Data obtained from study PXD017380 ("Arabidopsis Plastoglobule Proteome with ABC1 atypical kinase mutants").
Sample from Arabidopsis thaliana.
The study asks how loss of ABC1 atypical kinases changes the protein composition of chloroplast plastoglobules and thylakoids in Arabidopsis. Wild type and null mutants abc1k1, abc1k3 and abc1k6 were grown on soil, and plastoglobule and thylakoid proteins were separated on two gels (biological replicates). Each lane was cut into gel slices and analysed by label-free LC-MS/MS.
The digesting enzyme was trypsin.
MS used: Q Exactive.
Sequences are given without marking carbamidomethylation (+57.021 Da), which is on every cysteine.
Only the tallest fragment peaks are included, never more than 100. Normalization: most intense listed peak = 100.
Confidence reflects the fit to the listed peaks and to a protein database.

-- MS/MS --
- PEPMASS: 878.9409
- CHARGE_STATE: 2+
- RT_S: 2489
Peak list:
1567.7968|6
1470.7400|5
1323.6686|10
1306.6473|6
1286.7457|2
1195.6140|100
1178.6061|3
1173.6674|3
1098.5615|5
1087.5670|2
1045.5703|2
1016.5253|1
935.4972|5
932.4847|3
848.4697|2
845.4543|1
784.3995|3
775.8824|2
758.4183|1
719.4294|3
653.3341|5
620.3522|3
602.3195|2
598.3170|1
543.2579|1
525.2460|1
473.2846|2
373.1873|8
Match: STPFQPYSEVFGLQR with an M+1 precursor
Certainty: high
Chemical formula: C81H118N20O24 | Matched intensity: 89% | Bonds covered: 10 of 14 | Neutral mass: 1755.867 Da (M+1 peak)
Peak labels: internal PFQ = 373.1873, y4 = 473.2846, b5-H2O = 543.2579, y10++ = 598.3170, y5 = 620.3522, y11-H2O++ = 653.3341, y6 = 719.4294, y13-NH3++ = 775.8824, y13++ = 784.3995, y7 = 848.4697, y8 = 935.4972, y9 = 1098.5615, y10 = 1195.6140, y11-NH3 = 1306.6473, y11 = 1323.6686, y12 = 1470.7400, y13 = 1567.7968